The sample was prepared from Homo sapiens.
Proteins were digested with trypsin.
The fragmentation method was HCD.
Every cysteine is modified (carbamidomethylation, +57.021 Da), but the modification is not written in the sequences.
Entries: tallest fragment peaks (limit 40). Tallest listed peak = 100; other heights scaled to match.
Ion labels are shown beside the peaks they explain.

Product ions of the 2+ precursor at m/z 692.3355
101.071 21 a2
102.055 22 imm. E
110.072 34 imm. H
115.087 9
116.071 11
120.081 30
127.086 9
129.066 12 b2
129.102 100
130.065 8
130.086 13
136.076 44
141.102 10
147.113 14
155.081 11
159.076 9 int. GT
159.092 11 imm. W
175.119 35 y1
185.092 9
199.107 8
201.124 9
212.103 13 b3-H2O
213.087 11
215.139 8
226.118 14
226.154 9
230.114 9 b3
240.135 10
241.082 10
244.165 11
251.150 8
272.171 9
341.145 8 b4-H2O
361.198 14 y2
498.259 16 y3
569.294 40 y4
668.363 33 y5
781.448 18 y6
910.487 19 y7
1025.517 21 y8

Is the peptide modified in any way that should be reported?
None to report.

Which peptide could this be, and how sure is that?
AGTEDELVAHWR
Certainty: near certain, 99%

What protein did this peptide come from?
Nesprin-3 (SYNE3, Q6ZMZ3), residues 365 to 376.

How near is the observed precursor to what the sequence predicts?
The deviation from the calculated m/z of 692.3362 is -1.0 ppm.

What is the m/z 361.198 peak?
m/z 361.198, ion y2, the last 2 residues (WR), charge 1+.